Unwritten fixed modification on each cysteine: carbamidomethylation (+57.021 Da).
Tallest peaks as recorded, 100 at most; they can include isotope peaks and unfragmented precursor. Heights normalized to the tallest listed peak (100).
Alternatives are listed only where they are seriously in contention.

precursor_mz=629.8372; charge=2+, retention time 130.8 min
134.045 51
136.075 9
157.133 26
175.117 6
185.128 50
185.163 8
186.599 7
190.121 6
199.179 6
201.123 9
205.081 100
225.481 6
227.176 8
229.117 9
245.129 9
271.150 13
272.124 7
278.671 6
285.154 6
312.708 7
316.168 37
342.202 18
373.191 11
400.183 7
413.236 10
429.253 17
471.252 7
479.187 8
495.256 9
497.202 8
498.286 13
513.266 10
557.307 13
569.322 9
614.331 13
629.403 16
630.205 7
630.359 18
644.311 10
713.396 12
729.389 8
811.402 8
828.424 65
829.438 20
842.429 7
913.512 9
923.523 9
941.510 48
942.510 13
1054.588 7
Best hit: ALMLQGVDLLAD [0.99]
Modified residues: none | Elemental formula: C55H95N13O18S | Theoretical neutral mass: 1257.6639 Da | Mass error: -3.2 ppm | Share of listed intensity explained: 72% | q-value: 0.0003 | Precursor neutral mass: 1257.660 Da
Fragment ions:
134.045 → y1
157.133 → a2
185.128 → b2
199.179 → internal-LL-CO
201.123 → internal-DL-CO
205.081 → y2
227.176 → internal-LL
229.117 → internal-DL
245.129 → internal-LM
272.124 → internal-GVD
285.154 → internal-QGV
316.168 → b3
342.202 → internal-DLL
373.191 → internal-MLQ
400.183 → internal-QGVD
413.236 → y4-H2O
429.253 → b4
557.307 → b5
614.331 → b6
713.396 → b7
811.402 → b8-NH3
828.424 → b8
913.512 → a9
941.510 → b9
942.510 → b9 isotope
1054.588 → b10

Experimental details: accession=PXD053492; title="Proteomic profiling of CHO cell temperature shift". Taxonomy: Cricetulus griseus. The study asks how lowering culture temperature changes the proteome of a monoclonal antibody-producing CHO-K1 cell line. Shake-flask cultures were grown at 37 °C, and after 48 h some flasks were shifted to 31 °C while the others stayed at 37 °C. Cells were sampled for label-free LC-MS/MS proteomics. Recorded for this sample: strain: CHO-K1 (monoclonal antibody producing); material: cells; medium: SFM-II; treatment: temperature shift to 31 °C. The digestion used trypsin. MS instrument: Orbitrap Eclipse | fragmentation: HCD.